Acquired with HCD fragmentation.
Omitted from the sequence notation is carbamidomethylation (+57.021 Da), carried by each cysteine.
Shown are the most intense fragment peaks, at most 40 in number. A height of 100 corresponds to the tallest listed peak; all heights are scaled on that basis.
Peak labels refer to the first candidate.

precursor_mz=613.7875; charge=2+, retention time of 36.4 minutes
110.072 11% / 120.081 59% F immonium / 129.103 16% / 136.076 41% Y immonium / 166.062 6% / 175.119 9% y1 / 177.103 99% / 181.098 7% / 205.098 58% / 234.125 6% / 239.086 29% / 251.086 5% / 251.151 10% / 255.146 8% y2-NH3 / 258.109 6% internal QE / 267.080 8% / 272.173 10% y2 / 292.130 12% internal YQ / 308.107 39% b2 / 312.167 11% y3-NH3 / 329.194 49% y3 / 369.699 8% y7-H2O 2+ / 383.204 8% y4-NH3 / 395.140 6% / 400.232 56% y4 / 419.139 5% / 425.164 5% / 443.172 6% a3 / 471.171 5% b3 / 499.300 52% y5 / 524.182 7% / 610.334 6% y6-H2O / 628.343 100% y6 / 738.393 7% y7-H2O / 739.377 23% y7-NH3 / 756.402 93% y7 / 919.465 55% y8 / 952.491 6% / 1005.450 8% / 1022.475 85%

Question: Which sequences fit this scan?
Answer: FCYQEVAGPR [0.99]

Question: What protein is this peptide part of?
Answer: Zinc finger protein 500 (ZNF500, O60304), residues 56 to 65 (shared; other genes: 1).

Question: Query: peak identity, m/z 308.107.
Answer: mz=308.107; ion=b2; description=the first 2 residues (FC), charge 1+